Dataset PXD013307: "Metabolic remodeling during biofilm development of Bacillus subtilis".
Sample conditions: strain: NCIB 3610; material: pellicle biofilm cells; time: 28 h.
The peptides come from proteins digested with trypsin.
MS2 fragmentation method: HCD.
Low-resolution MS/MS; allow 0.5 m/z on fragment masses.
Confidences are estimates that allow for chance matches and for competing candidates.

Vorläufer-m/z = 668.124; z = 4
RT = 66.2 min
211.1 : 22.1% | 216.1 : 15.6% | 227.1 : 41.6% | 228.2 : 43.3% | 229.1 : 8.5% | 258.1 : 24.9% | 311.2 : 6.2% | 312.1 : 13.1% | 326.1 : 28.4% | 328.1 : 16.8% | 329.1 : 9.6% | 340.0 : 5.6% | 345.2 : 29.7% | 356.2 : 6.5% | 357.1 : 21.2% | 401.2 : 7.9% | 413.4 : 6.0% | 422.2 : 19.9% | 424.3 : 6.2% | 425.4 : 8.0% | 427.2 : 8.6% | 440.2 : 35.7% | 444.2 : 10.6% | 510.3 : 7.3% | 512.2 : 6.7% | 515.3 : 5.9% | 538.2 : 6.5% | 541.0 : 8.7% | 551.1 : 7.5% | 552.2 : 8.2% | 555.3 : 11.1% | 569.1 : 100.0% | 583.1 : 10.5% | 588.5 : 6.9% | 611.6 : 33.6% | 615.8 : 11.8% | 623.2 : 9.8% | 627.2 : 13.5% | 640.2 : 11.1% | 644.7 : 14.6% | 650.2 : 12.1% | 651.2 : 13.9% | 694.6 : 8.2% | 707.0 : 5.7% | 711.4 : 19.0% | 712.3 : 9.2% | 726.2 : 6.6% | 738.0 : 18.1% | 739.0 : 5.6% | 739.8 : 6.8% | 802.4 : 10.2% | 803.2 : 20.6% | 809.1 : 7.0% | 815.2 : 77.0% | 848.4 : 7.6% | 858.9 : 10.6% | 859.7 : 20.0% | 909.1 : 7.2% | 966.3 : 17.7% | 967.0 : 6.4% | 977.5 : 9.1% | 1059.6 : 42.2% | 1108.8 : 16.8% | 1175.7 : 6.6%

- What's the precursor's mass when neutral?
  That works out to 2668.467 Da: (m/z − 1.00728) × 4.

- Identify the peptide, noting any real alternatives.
  VQPEVWDVLESVIK[+70.0419]EHPVLLNR (prob. 85%)

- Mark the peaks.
  - b2-NH3, 211.1
- b2, 228.2
- y4 2+, 258.1
- y6 2+, 356.2
- y4, 515.3
- y9 2+, 588.5
- y11 2+, 694.6
- y6, 711.4
- y6 isotope, 712.3
- y12 2+, 738.0
- y13 2+, 802.4
- y20 3+, 815.2
- y7, 848.4
- y14 2+, 858.9
- y16 2+, 966.3
- y8, 977.5
- y18 2+, 1108.8
- y9, 1175.7

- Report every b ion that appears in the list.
  b2.